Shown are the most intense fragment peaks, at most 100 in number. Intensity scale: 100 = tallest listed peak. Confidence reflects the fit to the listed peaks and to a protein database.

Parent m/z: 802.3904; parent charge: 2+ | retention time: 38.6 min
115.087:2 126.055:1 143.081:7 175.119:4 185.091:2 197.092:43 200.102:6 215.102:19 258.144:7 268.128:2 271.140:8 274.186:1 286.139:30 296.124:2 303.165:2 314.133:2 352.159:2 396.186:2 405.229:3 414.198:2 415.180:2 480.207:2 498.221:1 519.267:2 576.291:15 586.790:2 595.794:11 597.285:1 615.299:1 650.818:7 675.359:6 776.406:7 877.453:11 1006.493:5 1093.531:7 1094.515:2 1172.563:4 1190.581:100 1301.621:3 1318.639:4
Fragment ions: y(1) +R at 175.119, y(2) +V at 274.186, y(3) +M at 405.229, y(4) +N at 519.267, y(5) +G at 576.291, y(6) +V at 675.359, y(7) +T at 776.406, y(8) +T at 877.453, y(9) +E at 1006.493, y(10) +S at 1093.531, y(11) +P at 1190.581, y(11)++ at 595.794, y(12) +Q at 1318.639, b(2) +(ac)-TA at 215.102, b(3) +A at 286.139, b(4) +Q at 414.198, y(11)-H2O at 1172.563, y(11)-H2O++ at 586.790, y(12)-NH3 at 1301.621, y(12)-H2O++ at 650.818, b(2)-H2O at 197.092, b(3)-H2O at 268.128, b(4)-H2O at 396.186, a(3) at 258.144, int AA-CO at 115.087, int AA at 143.081, int PS at 185.091, int AQ at 200.102, int AAQ at 271.140, int PSE-H2O at 296.124, int PSE at 314.133, int PSET at 415.180, int PSETTV at 615.299
Leading candidate: (ac)-TAAQPSETTVGNMVR, very strong, 99%
Modifications: acetylation on the N-terminus; Formula: C65H110N20O25S; Precursor mass error: -0.6 ppm; Source protein: Translation initiation factor eIF2B subunit beta (EIF2B2, P49770); Residues: 69-83; Taxon: Homo sapiens; Measured neutral mass: 1602.766 Da

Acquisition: This sample is of Homo sapiens origin. Ion dissociation was performed by HCD.